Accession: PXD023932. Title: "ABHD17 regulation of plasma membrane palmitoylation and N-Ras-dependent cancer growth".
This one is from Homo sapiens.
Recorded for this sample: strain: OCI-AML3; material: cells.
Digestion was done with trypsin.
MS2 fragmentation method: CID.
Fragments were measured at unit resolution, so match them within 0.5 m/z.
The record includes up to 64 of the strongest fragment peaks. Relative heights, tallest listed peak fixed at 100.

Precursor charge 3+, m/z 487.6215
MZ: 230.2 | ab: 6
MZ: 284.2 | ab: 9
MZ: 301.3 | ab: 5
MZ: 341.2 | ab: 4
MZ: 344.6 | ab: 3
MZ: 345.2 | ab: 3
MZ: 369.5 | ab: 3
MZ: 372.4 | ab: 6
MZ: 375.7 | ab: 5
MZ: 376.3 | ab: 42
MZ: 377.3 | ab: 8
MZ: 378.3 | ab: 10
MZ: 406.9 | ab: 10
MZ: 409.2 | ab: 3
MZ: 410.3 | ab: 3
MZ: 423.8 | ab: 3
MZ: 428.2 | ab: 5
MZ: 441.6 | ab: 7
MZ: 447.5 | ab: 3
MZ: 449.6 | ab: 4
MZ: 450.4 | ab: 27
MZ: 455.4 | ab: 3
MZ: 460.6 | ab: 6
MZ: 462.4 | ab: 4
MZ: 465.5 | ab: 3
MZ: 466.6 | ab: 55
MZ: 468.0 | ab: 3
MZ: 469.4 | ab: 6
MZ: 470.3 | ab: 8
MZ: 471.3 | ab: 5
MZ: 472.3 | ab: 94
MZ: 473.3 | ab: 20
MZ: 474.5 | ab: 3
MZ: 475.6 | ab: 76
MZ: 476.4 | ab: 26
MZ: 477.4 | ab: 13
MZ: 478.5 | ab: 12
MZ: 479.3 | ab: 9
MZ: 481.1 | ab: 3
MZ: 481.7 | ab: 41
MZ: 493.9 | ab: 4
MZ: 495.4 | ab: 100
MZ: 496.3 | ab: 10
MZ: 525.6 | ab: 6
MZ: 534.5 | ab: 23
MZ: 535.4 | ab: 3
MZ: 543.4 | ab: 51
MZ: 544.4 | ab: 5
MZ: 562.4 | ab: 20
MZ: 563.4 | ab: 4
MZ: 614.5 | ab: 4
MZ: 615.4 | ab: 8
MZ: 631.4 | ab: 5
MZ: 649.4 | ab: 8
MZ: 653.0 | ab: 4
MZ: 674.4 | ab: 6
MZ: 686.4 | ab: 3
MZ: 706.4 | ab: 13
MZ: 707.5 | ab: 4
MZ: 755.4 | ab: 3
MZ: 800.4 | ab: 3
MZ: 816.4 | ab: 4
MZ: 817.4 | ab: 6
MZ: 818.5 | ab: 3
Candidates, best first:
1) NK(+229.16)PGEGSSVK(+229.16) | 99%
PTMs: a TMT 6/10/11-plex tag on K2 and a TMT 6/10/11-plex tag on K10; Calculated monoisotopic mass: 1459.8400 Da; Precursor error: +1.8 ppm; Cleavages seen: 6 of 9; Precursor neutral mass: 1459.843 Da; Stretches of unproven order: N1-K2, P3-E5
Peak assignments: 376.3 (y1); 475.6 (y2); 562.4 (y3); 649.4 (y4); 706.4 (y5); 495.4 (y8++); 472.3 (b2); 755.4 (b5); 378.3 (b5++); 406.9 (b6++); 450.4 (b7++); 543.4 (b9++); 534.5 (b9-H2O++); 481.7 (prec-H2O+++); 377.3 (y1 M+1); 473.3 (b2 M+1); 563.4 (y3 M+1); 707.5 (y5 M+1)